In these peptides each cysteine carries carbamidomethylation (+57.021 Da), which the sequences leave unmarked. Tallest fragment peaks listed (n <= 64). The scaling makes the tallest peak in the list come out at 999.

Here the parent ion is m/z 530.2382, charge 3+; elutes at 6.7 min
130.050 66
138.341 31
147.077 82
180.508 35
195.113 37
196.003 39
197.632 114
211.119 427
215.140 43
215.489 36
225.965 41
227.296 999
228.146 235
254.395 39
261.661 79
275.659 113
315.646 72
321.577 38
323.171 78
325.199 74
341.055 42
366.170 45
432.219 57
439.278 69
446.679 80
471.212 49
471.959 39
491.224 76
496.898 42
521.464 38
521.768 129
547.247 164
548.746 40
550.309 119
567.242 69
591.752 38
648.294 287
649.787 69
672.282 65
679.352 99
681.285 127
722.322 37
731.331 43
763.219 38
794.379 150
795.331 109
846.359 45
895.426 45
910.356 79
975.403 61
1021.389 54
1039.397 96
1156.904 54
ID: ARPPQEDM[Oxidation]TDREQ
Conf.: 99%
Chemical formula: C62H101N21O26S; Calculated mass: 1587.6947 Da; Protein: Integrin alpha-8 (ITGA8, P53708); Measured neutral mass: 1587.693 Da; Termini: one end was not made by the enzyme; Order not fixed by the main ion series: A1-R2, P4-Q5, R11-E12
Annotated peaks: 130.050 = y1-NH3; 147.077 = y1; 195.113 = int. PP; 211.119 = b2-NH3; 228.146 = b2; 275.659 = b5++; 315.646 = y5-H2O++; 323.171 = int. PPQ; 325.199 = b3; 432.219 = y3; 446.679 = y7-H2O++; 471.212 = b8++; 547.247 = y4; 550.309 = b5; 567.242 = int. PPQED; 648.294 = y5; 672.282 = y11-H2O++; 679.352 = b6; 681.285 = y11++; 731.331 = y6-CH4SO; 794.379 = b7; 795.331 = y6; 846.359 = y7-CH4SO; 910.356 = y7; 975.403 = y8-CH4SO; 1021.389 = y8-H2O; 1039.397 = y8

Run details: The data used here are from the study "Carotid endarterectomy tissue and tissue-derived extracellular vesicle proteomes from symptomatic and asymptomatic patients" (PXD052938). Species sampled: Homo sapiens. The digesting enzyme was trypsin. Acquisition details: instrument Orbitrap Exploris 480, fragmentation HCD.